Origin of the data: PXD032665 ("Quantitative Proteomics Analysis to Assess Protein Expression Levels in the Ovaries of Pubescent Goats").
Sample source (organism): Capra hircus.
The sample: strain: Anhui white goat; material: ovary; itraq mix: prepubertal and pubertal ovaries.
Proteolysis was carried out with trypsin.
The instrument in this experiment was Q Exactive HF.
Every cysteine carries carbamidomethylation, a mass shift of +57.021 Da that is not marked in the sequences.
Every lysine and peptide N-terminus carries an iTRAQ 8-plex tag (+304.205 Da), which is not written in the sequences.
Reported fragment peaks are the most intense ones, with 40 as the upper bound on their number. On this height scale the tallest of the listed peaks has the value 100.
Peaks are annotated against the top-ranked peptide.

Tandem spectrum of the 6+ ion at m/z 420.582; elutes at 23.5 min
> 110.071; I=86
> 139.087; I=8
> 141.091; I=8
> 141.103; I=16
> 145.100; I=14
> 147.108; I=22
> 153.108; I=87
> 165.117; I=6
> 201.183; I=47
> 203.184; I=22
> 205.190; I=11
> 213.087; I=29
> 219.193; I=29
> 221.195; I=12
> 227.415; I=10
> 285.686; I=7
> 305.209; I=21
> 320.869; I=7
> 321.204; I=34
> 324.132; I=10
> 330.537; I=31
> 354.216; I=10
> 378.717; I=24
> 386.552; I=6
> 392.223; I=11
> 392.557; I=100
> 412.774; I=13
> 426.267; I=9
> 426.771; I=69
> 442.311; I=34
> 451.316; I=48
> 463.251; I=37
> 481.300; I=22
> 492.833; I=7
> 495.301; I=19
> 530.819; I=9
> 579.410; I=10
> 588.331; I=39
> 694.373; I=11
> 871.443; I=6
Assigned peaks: {"y1+": 451.316, "y2++": 442.311, "y3++": 492.833, "b2++": 426.771, "b3++": 495.301, "b3+++": 330.537, "b4++": 530.819, "b4+++": 354.216, "b5++": 588.331, "b5+++": 392.557, "b7++": 694.373, "b7+++": 463.251, "internal-DP": 213.087, "imm H": 110.071, "whole tag": 305.209}
Match: DKHADPDFTKK
ID confidence: 99%
Formula: C85[13C]28H184N28[15N]4O31; Explained intensity: 55%; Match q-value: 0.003; Measured neutral mass: 2517.448 Da; Order taken from the database: D1-K2, P6-D7